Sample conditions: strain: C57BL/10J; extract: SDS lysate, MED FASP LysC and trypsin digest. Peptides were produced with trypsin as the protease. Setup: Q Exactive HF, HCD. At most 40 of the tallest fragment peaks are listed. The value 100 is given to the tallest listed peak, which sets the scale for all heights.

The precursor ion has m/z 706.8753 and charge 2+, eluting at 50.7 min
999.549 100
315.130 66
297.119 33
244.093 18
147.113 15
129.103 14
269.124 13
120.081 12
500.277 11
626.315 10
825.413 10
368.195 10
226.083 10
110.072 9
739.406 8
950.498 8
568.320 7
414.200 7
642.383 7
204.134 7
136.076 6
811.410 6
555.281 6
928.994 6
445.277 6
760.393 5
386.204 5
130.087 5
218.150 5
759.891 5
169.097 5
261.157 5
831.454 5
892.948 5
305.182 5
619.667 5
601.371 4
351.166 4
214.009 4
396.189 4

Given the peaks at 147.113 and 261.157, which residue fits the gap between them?
A residue mass of 114.043, that of asparagine (N), matches the observed gap of 114.044.

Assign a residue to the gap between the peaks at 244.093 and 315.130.
Gap 71.037: alanine (A), residue mass 71.037.

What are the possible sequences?
ENAVPATEGVAINK, probability 99%

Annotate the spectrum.
129.103 [y1-H2O+]; 130.087 [y1-NH3+]; 147.113 [y1+]; 169.097 [int PA]; 226.083 [b2-H2O+]; 244.093 [b2+]; 261.157 [y2+]; 297.119 [b3-H2O+]; 315.130 [b3+]; 386.204 [a4+]; 396.189 [b4-H2O+]; 414.200 [b4+]; 445.277 [y4+]; 500.277 [y10++]; 555.281 [int PATEGV]; 601.371 [y6+]; 831.454 [y8+]; 999.549 [y10+]